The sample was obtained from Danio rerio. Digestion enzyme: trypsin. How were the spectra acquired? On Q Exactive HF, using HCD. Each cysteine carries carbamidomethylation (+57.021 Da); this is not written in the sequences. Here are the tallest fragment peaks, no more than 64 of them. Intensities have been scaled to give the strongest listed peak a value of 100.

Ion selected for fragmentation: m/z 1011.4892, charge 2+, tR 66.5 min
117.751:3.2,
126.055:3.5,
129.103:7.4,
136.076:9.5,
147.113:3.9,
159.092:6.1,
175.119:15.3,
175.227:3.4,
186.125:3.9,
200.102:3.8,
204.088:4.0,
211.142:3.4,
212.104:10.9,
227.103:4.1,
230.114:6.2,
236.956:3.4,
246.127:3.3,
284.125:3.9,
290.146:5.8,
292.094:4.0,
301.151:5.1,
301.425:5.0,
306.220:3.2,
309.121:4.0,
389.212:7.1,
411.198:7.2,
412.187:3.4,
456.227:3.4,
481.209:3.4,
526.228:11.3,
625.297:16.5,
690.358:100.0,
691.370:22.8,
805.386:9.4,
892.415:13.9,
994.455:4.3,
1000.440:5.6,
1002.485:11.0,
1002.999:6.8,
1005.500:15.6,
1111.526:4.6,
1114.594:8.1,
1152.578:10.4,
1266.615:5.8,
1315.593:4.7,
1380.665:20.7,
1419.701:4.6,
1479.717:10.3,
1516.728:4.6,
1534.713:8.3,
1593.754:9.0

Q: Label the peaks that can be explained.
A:
ion	m/z
y1 +R	175.12
y2 +D	290.15
y3 +V	389.21
y6 +PGF	690.36
y7 +D	805.39
y8 +S	892.42
y9 +L	1005.50
y10 +F	1152.58
y11 +N	1266.62
y12 +N	1380.67
y13 +V	1479.72
y14 +N	1593.75
b2 +QT	230.11
b3 +A	301.15
b2-H2O	212.10
b3-NH3	284.13
b4-H2O	411.20
b4-NH3	412.19
b5-NH3	526.23
b6-NH3	625.30
b9-NH3	1000.44
b12-NH3	1315.59
p-H2O²⁺	1002.49
int. AQ	200.10

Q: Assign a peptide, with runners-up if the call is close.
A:
* QTAQNVNNFLSDPGFVDR (almost certain)

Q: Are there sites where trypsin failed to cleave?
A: Missed sites: 0.

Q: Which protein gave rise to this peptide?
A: Ubiquitin-like modifier-activating enzyme 1 (uba7, A0ACD6B740), residues 616 to 633.